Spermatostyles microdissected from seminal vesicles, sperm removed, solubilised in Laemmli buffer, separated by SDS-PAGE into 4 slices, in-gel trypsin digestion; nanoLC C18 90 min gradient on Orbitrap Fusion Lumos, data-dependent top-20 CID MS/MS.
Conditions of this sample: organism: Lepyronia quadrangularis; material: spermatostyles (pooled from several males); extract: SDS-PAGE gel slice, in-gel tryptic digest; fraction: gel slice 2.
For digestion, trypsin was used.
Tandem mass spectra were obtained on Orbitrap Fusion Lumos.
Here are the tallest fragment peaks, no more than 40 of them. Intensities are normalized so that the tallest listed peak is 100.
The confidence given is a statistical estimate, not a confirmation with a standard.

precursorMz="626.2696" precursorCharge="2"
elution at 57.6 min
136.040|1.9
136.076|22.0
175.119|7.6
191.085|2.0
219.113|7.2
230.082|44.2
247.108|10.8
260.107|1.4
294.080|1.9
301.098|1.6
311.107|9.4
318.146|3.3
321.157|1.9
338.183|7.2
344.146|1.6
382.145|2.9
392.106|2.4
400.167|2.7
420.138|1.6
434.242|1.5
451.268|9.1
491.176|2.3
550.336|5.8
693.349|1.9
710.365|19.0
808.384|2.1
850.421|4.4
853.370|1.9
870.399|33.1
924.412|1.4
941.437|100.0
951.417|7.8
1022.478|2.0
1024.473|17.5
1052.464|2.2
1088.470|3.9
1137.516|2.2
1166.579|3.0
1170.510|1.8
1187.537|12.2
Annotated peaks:
175.12	y1 +R
338.18	y2 +Y
451.27	y3 +L
550.34	y4 +V
710.37	y5 +C[+57.0215]
870.40	y6 +C[+57.0215]
941.44	y7 +A
1088.47	y8 +M[+15.9949]
311.11	b2 +YM[+15.9949]
382.15	b3 +A
321.16	y2-NH3
434.24	y3-NH3
853.37	y6-NH3
924.41	y7-NH3
1024.47	y8-CH4SO
247.11	b2-CH4SO
318.15	b3-CH4SO
260.11	int C[+57.0215]V
392.11	int AC[+57.0215]C[+57.0215]
420.14	int C[+57.0215]C[+57.0215]V
491.18	int AC[+57.0215]C[+57.0215]V
136.08	immonium Y
Rank 1: YM[+15.9949]AC[+57.0215]C[+57.0215]VLYR
Confidence: 99%
Modifications: oxidation on M2, carbamidomethylation on C4 and carbamidomethylation on C5 | Molecular formula: C53H82N14O15S3 | Explained intensity: 72% | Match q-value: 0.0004 | Source protein: Tubulin alpha chain (g.28695, A0A1B6G7P2) | Observed mass: 1250.525 Da